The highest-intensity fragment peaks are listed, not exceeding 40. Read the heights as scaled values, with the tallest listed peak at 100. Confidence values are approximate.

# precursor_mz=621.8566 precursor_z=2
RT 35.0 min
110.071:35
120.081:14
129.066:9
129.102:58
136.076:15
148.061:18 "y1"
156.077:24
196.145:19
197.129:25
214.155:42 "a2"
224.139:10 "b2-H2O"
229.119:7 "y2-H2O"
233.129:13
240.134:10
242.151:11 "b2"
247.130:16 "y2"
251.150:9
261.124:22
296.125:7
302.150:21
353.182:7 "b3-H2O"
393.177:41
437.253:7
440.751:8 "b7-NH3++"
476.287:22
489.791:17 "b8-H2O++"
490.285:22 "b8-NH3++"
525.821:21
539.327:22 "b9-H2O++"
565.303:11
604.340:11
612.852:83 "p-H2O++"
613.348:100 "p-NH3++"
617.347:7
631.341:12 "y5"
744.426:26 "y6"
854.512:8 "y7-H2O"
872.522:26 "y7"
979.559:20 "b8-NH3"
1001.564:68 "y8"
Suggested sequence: QIEKLREVVE, 99%
Molecular formula: C54H95N15O18 | Precursor error: +0.6 ppm | Bond coverage: 6 of 9 | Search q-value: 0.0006 | Protein: 26S proteasome regulatory subunit 7 (PSMC2, P35998) | Position in protein: 183-192 | Observed mass: 1241.699 Da | Order not shown by the fragments: Q1-I2, R6-V8

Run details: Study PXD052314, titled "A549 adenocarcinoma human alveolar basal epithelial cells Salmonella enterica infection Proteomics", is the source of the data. Species listed for the study: Escherichia coli and Homo sapiens. Experimental condition: strain: A549; material: cells. The peptides were analyzed without enzymatic digestion. MS instrument: Orbitrap Exploris 480 | fragmentation: HCD.